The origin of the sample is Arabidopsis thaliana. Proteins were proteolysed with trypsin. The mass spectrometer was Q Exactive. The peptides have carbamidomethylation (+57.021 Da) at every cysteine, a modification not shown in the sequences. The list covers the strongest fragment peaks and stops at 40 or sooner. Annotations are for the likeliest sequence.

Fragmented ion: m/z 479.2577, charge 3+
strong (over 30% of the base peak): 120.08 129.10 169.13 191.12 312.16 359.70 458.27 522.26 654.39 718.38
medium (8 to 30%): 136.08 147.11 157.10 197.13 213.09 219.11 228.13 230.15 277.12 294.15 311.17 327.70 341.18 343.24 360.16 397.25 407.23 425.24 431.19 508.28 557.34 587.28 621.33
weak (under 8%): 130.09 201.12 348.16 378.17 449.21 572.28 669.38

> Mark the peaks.
y1 +K 147.11 | y2 +M[+15.9949] 294.15 | y3 +L 407.23 | y4 +D 522.26 | y5 +V 621.33 | y5²⁺ 311.17 | y6²⁺ +P 359.70 | b2 +GV 157.10 | b3 +A 228.13 | b7 718.38 | y1-NH3 130.09 | y2-CH4SO 230.15 | y2-NH3 277.12 | y3-CH4SO 343.24 | y4-CH4SO 458.27 | y5-CH4SO 557.34 | y6-CH4SO 654.39 | y6-CH4SO²⁺ 327.70 | b6-H2O 587.28 | a2 129.10 | internal-PV-CO 169.13 | internal-AF-CO 191.12 | internal-PV 197.13 | internal-AF 219.11 | internal-PVD 312.16 | internal-AFE 348.16 | internal-FET-H2O 360.16 | internal-FET 378.17 | internal-IPVD 425.24 | internal-PVDLM[+15.9949] 572.28 | Imm-F 120.08

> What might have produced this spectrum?
1. GVAFETIPVDLM[+15.9949]K 99%

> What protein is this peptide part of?
Glutathione S-transferase F9 (GSTF9, O80852), residues 24 to 36.

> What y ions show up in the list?
y1, y2, y3, y4, y5 and y6.

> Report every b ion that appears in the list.
b2, b3 and b7.